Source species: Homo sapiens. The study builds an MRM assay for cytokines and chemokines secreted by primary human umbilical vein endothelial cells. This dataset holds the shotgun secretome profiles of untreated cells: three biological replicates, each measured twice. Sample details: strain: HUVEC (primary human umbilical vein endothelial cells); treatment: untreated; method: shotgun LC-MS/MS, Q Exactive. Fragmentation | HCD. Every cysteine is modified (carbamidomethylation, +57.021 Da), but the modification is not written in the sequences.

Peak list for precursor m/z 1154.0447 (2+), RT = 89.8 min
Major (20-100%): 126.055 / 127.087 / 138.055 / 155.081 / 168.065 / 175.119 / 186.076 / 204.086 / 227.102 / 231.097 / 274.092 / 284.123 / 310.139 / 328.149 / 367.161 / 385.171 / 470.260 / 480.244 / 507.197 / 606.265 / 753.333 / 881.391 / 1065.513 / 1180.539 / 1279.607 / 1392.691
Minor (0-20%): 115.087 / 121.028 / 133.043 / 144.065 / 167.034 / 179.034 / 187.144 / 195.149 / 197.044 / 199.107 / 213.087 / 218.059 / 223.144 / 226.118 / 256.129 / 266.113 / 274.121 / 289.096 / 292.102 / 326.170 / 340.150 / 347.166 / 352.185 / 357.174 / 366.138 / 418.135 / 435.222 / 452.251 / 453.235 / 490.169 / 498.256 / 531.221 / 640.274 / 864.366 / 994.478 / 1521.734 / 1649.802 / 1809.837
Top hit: GPETLCGAELVDALQFVCGDR (0.99)
Mass error: +3.3 ppm | Protein: Insulin-like growth factor 1 (IGF1, P05019) | Measured neutral mass: 2306.075 Da | Order taken from the database: G1-P2, G7-A8, G19-D20
Peaks accounted for: a2 at 127.09, immonium C(cam) at 133.04, b2 at 155.08, y1 at 175.12, int(PE-CO) at 199.11, int(ET-H2O) at 213.09, int(CG) at 218.06, int(PE) at 227.10, int(ET) at 231.10, a3 at 256.13, b3-H2O at 266.11, int(LC) at 274.12, b3 at 284.12, int(CGA) at 289.10, int(PET-H2O) at 310.14, int(PET) at 328.15, y3 at 347.17, a4 at 357.17, b4-H2O at 367.16, b4 at 385.17, int(CGAE) at 418.14, a5 at 470.26, b5-H2O at 480.24, y4-NH3 at 490.17, b5 at 498.26, y4 at 507.20, y5 at 606.27, b6-H2O at 640.27, y6 at 753.33, y7-NH3 at 864.37, y7 at 881.39, y8 at 994.48, y9 at 1065.51, y10 at 1180.54, y11 at 1279.61, y12 at 1392.69, y13 at 1521.73, y15 at 1649.80, y16 at 1809.84